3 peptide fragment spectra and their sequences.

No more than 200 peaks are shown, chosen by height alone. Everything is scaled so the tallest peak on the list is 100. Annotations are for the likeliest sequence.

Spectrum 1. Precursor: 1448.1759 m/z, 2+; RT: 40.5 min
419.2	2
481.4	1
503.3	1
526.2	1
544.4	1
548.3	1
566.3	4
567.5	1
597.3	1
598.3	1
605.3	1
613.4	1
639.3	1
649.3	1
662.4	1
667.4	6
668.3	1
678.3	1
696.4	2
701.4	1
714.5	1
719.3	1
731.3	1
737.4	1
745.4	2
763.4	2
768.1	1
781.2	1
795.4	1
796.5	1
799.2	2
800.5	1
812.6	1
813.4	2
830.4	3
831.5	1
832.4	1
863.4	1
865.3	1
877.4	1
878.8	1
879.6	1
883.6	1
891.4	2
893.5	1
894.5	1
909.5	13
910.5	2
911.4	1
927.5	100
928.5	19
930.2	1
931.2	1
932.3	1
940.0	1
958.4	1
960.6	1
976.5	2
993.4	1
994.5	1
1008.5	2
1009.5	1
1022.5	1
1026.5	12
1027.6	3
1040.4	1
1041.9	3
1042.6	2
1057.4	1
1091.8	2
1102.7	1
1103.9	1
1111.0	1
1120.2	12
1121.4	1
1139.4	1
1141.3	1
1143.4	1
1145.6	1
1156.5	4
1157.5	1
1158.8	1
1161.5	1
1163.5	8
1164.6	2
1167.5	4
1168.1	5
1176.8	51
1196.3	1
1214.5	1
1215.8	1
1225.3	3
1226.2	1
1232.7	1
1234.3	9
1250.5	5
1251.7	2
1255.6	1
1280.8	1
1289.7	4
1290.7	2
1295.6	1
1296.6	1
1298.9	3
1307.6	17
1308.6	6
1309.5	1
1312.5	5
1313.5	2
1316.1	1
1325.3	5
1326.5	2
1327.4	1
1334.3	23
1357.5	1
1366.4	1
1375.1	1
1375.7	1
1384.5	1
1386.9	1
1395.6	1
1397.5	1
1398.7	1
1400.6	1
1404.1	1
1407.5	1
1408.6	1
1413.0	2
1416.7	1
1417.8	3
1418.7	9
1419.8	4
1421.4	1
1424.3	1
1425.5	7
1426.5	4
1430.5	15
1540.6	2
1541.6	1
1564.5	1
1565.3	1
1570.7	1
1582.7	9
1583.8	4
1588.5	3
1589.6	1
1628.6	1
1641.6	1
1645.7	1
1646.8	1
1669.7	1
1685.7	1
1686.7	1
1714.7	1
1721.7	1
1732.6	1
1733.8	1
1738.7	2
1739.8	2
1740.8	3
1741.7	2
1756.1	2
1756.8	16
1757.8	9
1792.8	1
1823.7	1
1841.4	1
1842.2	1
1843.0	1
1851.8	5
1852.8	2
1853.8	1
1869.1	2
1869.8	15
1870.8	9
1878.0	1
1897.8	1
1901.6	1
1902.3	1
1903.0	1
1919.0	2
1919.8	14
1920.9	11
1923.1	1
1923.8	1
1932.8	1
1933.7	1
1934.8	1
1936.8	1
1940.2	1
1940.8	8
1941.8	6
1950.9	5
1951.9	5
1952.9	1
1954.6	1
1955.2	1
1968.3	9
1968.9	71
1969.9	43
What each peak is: 566.3 y6 | 567.5 y6 isotope | 667.4 y7 | 668.3 y7 isotope | 813.4 y8-NH3 | 830.4 y8 | 831.5 y8 isotope | 909.5 y9-H2O | 927.5 y9 | 928.5 y9 isotope | 1008.5 y10-H2O | 1026.5 y10 | 1027.6 y10 isotope | 1120.2 y20^2+ | 1163.5 y11 | 1164.6 y11 isotope | 1176.8 y21^2+ | 1234.3 y22^2+ | 1250.5 y12 | 1251.7 y12 isotope | 1307.6 y13 | 1308.6 y13 isotope | 1334.3 y24^2+ | 1417.8 y14-H2O | 1418.7 y14-NH3 | 1419.8 y14-NH3 isotope | 1582.7 y15 | 1583.8 y15 isotope | 1851.8 b16-H2O | 1869.8 b16 | 1870.8 b16 isotope | 1940.8 a17 | 1950.9 b17-H2O | 1968.9 b17 | 1969.9 b17 isotope
Candidate: VEAEDLGIYYC(cam)FQGSHVPYTFGGGTK - confident

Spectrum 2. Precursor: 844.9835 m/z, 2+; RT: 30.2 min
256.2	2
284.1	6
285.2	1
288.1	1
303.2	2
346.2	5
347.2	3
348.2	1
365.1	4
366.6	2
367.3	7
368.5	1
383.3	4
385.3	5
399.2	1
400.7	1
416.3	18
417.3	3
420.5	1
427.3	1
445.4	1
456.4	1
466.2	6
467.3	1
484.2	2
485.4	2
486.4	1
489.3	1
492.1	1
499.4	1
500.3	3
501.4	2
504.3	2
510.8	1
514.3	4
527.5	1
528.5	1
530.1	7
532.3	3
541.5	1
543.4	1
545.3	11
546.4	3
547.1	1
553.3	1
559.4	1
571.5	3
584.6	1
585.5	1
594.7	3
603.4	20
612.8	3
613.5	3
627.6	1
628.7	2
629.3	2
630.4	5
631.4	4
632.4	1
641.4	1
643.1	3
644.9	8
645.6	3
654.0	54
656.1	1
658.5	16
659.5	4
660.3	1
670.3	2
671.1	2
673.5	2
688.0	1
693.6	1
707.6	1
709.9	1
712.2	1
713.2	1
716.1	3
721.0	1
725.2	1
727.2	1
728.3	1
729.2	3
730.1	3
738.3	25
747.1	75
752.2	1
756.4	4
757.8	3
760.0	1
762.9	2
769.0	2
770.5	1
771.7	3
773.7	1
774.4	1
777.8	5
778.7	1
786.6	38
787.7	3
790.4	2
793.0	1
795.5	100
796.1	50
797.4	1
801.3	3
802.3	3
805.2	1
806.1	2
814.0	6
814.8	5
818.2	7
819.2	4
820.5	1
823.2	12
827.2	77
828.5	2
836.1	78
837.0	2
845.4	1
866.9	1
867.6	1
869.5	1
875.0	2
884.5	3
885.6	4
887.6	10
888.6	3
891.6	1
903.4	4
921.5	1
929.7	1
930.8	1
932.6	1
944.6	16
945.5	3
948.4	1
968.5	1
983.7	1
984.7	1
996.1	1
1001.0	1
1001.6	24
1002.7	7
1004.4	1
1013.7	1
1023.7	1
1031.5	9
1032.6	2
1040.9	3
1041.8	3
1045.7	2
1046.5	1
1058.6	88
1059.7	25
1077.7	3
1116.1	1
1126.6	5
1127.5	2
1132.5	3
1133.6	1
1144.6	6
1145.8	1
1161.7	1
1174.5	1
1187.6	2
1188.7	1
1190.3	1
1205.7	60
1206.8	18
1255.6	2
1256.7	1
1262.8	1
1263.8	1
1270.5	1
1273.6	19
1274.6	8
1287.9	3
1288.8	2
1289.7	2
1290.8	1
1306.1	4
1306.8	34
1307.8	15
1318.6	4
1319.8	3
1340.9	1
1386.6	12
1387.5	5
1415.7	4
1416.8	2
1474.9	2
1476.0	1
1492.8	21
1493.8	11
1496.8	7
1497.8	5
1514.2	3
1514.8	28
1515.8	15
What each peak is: 303.2 y2 | 365.1 b3-H2O | 383.3 b3 | 416.3 y3 | 417.3 y3 isotope | 466.2 b4-H2O | 467.3 b4-H2O isotope | 484.2 b4 | 545.3 y4 | 546.4 y4 isotope | 603.4 y11^2+ or a5 | 644.9 y12-H2O^2+ | 654.0 y12^2+ | 658.5 y5 | 659.5 y5 isotope | 747.1 y13^2+ | 786.6 y6 | 787.7 y6 isotope | 795.5 y14^2+ | 802.3 b8 | 836.1 prec-H2O^2+ | 887.6 y7 | 888.6 y7 isotope | 903.4 b9 | 944.6 y8 | 945.5 y8 isotope | 1001.6 y9 | 1002.7 y9 isotope | 1031.5 b10 | 1032.6 b10 isotope | 1058.6 y10 | 1059.7 y10 isotope | 1126.6 b11-H2O | 1144.6 b11 | 1145.8 b11 isotope | 1205.7 y11 | 1206.8 y11 isotope | 1255.6 b12-H2O | 1256.7 b12-H2O isotope | 1273.6 b12 | 1274.6 b12 isotope | 1306.8 y12 | 1307.8 y12 isotope | 1386.6 b13 | 1387.5 b13 isotope | 1474.9 y13-H2O | 1476.0 y13-H2O isotope | 1492.8 y13 | 1493.8 y13 isotope | 1496.8 b14-H2O | 1514.8 b14 | 1515.8 b14 isotope
Candidate: VPWTFGGGTKLEIKR - confident

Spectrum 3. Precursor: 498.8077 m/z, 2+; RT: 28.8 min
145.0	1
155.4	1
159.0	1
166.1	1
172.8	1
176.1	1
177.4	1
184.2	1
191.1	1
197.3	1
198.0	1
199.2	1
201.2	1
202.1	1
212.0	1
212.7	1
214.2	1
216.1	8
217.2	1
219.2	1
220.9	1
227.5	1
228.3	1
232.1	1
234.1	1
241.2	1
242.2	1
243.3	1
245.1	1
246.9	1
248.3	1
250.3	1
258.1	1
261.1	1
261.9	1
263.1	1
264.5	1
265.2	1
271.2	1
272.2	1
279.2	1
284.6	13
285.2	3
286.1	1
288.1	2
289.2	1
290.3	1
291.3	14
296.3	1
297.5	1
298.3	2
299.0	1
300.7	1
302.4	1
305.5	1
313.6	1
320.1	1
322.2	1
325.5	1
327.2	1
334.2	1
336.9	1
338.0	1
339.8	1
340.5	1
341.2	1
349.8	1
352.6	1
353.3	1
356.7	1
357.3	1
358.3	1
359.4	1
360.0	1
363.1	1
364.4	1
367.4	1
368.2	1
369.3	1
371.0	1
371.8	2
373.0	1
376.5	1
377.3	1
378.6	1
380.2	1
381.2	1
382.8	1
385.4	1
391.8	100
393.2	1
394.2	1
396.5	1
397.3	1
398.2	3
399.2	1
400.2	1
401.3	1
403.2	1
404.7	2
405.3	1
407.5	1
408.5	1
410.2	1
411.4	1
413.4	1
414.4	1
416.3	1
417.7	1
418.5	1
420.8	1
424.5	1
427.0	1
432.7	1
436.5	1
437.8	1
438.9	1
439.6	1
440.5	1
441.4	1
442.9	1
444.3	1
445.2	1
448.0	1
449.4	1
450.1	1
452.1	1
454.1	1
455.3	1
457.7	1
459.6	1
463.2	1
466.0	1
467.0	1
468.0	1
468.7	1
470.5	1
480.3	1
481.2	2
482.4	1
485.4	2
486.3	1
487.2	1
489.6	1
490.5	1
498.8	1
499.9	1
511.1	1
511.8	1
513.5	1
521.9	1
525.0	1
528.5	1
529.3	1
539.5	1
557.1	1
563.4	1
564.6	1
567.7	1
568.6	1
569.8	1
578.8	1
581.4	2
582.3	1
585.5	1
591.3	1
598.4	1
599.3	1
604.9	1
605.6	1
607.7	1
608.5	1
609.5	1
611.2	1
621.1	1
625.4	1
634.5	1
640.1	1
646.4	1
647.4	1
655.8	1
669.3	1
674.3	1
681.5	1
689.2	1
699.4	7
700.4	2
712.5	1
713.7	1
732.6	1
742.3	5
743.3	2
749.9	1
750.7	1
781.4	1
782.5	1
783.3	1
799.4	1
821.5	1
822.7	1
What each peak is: 285.2 b2 | 485.4 b4 | 486.3 b4 isotope | 581.4 b5-NH3 | 582.3 b5-NH3 isotope
Candidate: KRSLLDHK - confident

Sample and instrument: Protease: trypsin. The mass spectrometer was LTQ Orbitrap. Fragment m/z values are accurate only to about 0.5.